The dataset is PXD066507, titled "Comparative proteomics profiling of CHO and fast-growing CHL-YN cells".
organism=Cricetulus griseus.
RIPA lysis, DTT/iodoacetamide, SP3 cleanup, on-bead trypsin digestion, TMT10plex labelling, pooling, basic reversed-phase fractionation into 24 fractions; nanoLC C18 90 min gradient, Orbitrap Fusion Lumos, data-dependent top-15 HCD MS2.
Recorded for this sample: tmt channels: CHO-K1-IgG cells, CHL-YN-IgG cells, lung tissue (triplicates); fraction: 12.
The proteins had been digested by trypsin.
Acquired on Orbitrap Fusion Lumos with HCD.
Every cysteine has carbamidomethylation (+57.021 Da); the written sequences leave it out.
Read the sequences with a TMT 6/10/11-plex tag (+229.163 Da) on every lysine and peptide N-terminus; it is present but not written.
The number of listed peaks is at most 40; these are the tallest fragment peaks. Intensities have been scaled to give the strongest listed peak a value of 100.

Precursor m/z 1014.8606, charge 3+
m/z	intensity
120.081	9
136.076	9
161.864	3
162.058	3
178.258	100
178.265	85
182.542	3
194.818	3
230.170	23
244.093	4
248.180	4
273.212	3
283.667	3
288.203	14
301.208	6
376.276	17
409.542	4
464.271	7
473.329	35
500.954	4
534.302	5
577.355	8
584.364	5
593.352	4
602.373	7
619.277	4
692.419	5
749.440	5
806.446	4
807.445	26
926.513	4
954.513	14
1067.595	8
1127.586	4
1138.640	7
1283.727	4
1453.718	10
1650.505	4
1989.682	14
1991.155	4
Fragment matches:
y1	376.28
y2	473.33
y3	602.37
y4	749.44
b3	593.35
b4	692.42
b5	807.45
b6	954.51
b7	1067.60
b8	1138.64
y3-H2O	584.36
a6	926.51
immonium F	120.08
immonium Y	136.08
whole tag	230.17
Ranking:
1) VTYVDFLAYDVLDQYQMFEPK 99%
Formula: C138[13C]8H214N26[15N]2O40S | Intensity explained: 37% | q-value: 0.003 | Residues the ladder does not order: V1-Y3, Y9-M17